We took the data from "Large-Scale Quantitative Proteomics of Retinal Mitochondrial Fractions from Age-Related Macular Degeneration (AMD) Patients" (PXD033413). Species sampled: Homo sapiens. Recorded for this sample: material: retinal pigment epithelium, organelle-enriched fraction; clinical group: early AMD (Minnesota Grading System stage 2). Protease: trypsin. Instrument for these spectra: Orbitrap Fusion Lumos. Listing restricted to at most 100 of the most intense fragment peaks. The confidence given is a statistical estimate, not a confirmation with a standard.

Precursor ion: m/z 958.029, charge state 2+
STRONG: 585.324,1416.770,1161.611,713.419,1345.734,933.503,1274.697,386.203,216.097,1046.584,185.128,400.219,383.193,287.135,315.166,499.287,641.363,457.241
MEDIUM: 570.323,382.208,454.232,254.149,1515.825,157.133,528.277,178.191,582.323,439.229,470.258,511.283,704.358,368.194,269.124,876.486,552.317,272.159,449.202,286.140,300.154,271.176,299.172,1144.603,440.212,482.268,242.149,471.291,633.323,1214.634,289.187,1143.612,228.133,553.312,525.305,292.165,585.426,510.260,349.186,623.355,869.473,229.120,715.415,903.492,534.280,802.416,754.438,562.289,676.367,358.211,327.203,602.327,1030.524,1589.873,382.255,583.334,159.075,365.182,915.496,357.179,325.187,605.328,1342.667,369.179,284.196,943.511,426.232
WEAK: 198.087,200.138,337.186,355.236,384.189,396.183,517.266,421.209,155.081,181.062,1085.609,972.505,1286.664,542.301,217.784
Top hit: IASQVAALDLGYKPGVEAI (0.99)
Mods: none
Theoretical neutral mass: 1914.0462 Da
Intensity explained: 72%
Backbone bonds with an ion: 12 of 18
Observed mass: 1914.043 Da
Order not fixed by the main ion series: I1-A2, P14-I19
What each peak is:
155.08,int(PG)
157.13,a2
159.08,int(AS)
185.13,b2
198.09,int(SQ-H2O)
200.14,int(QV-CO)
216.10,int(SQ)
228.13,int(QV)
229.12,int(LD)
242.15,int(VAA)
254.15,b3-H2O
269.12,int(ASQ-H2O)
272.16,b3
286.14,int(DLG)
287.14,int(ASQ)
292.17,int(YK)
299.17,int(QVA)
300.15,int(ALD)
315.17,int(SQV)
349.19,int(GYK)
355.24,int(VAAL)
357.18,int(GVEA)
382.21,b4-H2O
383.19,b4-NH3
386.20,int(ASQV)
400.22,b4
449.20,int(DLGY)
454.23,int(PGVEA)
470.26,y5-H2O
471.29,a5
499.29,b5
552.32,b6-H2O
570.32,b6
585.32,y6
623.36,b7-H2O
641.36,b7
713.42,y7
754.44,b8
869.47,b9
876.49,y8
915.50,y9-H2O
933.50,y9
1046.58,y10
1143.61,y11-H2O
1161.61,y11
1274.70,y12
1345.73,y13
1416.77,y14
1515.83,y15